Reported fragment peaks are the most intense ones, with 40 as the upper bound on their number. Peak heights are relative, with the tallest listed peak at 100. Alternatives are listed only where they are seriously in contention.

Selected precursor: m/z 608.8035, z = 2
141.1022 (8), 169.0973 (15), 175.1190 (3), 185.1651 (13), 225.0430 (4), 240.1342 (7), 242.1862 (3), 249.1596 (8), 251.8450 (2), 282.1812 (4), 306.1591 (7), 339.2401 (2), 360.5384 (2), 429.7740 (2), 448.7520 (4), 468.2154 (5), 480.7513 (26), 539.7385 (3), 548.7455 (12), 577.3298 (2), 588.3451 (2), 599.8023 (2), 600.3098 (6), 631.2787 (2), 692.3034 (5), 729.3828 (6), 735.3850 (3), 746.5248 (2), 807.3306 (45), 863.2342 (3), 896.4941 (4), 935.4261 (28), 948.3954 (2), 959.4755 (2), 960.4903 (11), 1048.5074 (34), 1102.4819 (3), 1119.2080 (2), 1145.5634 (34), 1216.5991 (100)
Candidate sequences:
  APLKDEQEMR: 99%
Elemental formula: C50H85N15O18S; Matched intensity: 69%; Backbone bonds with an ion: 7 of 9; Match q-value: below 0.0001; Taxon: Mus musculus; Observed mass: 1215.592 Da
Assigned peaks:
m/z 175.1190: y_1 +R
m/z 306.1591: y_2 +M
m/z 692.3034: y_5 +EQE
m/z 807.3306: y_6 +D
m/z 935.4261: y_7 +K
m/z 468.2154: y_7^2
m/z 1048.5074: y_8 +L
m/z 1145.5634: y_9 +P
m/z 169.0973: b_2 +AP
m/z 282.1812: b_3 +L
m/z 141.1022: a_2
m/z 599.8023: prec-18^2
m/z 1216.5991: prec
m/z 242.1862: internal LK
m/z 339.2401: internal PLK

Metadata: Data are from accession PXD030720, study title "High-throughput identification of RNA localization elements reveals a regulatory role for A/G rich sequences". The sample was obtained from Mus musculus. Desthiobiotinylated in vitro transcribed RNA probes on streptavidin beads incubated with differentiated CAD or N2a cell lysate; eluates TCA-precipitated, microwave-assisted trypsin digestion; nanoAcquity UPLC with Q Exactive, HCD; MaxQuant label-free. Sample conditions: material: RNA pull-down eluate from differentiated neuronal cell lysate; extract: desthiobiotinylated RNA affinity purification. Protease for the digest: trypsin. For these measurements the instrument was Q Exactive HF. These are deconvoluted peaks, so an ion of higher charge, the precursor included, can appear at its 1+ m/z.